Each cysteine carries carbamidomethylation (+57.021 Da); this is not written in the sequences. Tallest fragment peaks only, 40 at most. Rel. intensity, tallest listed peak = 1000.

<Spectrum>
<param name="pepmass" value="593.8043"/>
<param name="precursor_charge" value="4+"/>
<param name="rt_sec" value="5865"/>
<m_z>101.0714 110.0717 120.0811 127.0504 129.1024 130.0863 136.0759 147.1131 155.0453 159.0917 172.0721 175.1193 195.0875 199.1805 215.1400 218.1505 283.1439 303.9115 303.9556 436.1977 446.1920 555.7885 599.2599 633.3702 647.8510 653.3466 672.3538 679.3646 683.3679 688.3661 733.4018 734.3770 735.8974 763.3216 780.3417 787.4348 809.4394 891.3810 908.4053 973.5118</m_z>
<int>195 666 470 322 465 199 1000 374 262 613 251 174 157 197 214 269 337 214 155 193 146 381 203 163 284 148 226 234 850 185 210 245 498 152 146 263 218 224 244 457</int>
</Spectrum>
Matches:
* GNWGHLDQVAALHWVQDNIAK	99%
Mods: none
Chemical formula: C107H158N32O30
Monoisotopic mass: 2371.1822 Da
Share of listed intensity explained: 61%
Bond coverage: 13 of 20
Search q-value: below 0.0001
From protein: Carboxylesterase 1E (Ces1e, Q64176)
Protein positions: 188-208
Measured neutral mass: 2371.188 Da
Stretches of unproven order: G1-N2, H5-D7, A11-L12, Q16-I19
Assigned peaks:
- Imm-Q, 101.0714
- Imm-H, 110.0717
- y1-H2O, 129.1024
- y1-NH3, 130.0863
- y1, 147.1131
- b2-NH3, 155.0453
- Imm-W, 159.0917
- b2, 172.0721
- int GH, 195.0875
- y2, 218.1505
- b8-NH3++, 446.1920
- y9++, 555.7885
- y11++, 647.8510
- y17+++, 653.3466
- y18+++, 672.3538
- y12++, 683.3679
- y6, 688.3661
- y19+++, 734.3770
- b7-NH3, 763.3216
- b7, 780.3417
- y7, 787.4348
- b8-NH3, 891.3810
- b8, 908.4053
- y8, 973.5118

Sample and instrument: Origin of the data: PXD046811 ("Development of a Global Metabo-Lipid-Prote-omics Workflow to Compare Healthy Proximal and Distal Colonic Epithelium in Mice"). Source organism: Mus musculus. The sample: genotype: wild type; health: healthy. The protein sample was treated with trypsin for digestion. Spectra were acquired by HCD fragmentation; the instrument was Q Exactive HF-X.